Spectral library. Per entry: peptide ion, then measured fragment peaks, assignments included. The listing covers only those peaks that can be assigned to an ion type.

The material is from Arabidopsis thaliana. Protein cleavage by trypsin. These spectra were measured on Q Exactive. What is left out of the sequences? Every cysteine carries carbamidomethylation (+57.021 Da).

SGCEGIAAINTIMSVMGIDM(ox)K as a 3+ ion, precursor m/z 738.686
133.0440	43	immonium C(cam)
242.1510	36	internal-GIA
294.1490	74	y2
305.0920	36	b3
345.1780	29	y3-64
371.1930	37	internal-EGIA
409.1760	65	y3
515.2860	57	y5-64
579.2830	100	y5
604.2420	42	b6
646.3260	62	y6-64
675.2780	30	b7
710.3200	97	y6
728.3050	29	b8-18
746.3130	65	b8
832.4270	54	y8-64
859.4010	47	b9
896.4250	74	y8
963.4680	74	y9-64
1027.4650	89	y9
1074.4969	28	b11
Assignment confidence: near certain, 99%

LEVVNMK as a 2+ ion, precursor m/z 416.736
129.1030	24	y1-18
130.0870	13	y1-17
147.1140	29	y1
171.1500	11	internal-VV-28
199.1460	11	internal-VV
201.1250	11	internal-EV-28
214.1200	16	internal-VN
215.1410	100	a2
218.0970	8	internal-NM-28
229.1190	8	internal-EV
243.1360	44	b2
246.0920	4	internal-NM
278.1550	31	y2
313.1890	44	internal-VVN
375.1730	22	y3-17
392.1980	60	y3
442.2320	3	internal-EVVN
444.2330	3	internal-VVNM
491.2670	37	y4
590.3370	85	y5
701.3660	13	y6-18
719.3800	48	y6
Assignment confidence: near certain, 99%

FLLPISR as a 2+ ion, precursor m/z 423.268
120.0820	59	immonium F
158.0930	3	y1-17
175.1200	12	y1
183.1500	9	internal-LP-28
211.1450	7	internal-LP
233.1660	76	a2
236.6490	17	y4^2
245.1270	4	y2-17
261.1610	40	b2
293.1910	2	y5^2
298.1760	2	internal-PIS
358.2110	1	y3-17
375.2380	7	y3
454.2800	3	y4-18
455.2640	7	y4-17
472.2910	100	y4
567.3650	2	y5-18
568.3500	4	y5-17
585.3760	55	y5
698.4600	8	y6
Assignment confidence: near certain, 99%